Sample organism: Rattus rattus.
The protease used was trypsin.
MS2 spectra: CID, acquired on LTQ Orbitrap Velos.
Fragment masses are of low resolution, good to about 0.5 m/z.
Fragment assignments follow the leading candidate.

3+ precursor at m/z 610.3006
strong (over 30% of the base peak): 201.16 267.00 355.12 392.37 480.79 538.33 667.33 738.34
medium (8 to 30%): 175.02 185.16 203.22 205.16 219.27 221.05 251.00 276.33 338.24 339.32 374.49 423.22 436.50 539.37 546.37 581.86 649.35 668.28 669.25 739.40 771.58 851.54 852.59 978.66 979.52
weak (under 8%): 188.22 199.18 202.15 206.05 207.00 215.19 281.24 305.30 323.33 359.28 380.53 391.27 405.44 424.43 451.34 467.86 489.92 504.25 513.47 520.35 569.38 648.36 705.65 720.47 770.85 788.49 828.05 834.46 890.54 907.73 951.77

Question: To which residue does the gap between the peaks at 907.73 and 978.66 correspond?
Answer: Difference 70.93, in line with alanine (A) (residue mass 71.04).

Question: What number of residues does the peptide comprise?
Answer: Number of residues: 14.

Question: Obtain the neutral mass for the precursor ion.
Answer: 1827.880 Da, where the mass equals 3 times (m/z − 1.00728).

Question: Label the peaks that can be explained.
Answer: 175.02 y(1), 276.33 y(2), 423.22 y(3), 538.33 y(4), 667.33 y(5), 738.34 y(6), 851.54 y(7), 392.37 b(1), 705.65 b(4), 907.73 b(6), 978.66 b(7), 489.92 b(7)++, 546.37 b(8)++, 581.86 b(9)++, 828.05 b(13)++, 520.35 y(4)-H2O, 649.35 y(5)-H2O, 720.47 y(6)-H2O, 788.49 b(5)-H2O, 480.79 b(7)-H2O++, 539.37 y(4) M+1, 668.28 y(5) M+1, 739.40 y(6) M+1, 852.59 y(7) M+1

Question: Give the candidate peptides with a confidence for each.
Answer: [iTRAQ8plex]-SPTDTTALAEDM[Oxidation]TR
Confidence: 0.99
Lower-ranked matches: -

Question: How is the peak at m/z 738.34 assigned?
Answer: You are looking at y(6) at m/z 738.34, which corresponds to the last 6 residues (AEDMTR), charge 1+.

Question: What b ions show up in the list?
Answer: b1, b4, b6, b7, b8, b9 and b13.

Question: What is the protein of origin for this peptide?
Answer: SH3 domain-binding protein 1 (Sh3bp1, D3ZFJ3, Rattus norvegicus), residues 545 to 558.

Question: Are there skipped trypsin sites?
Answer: It has none.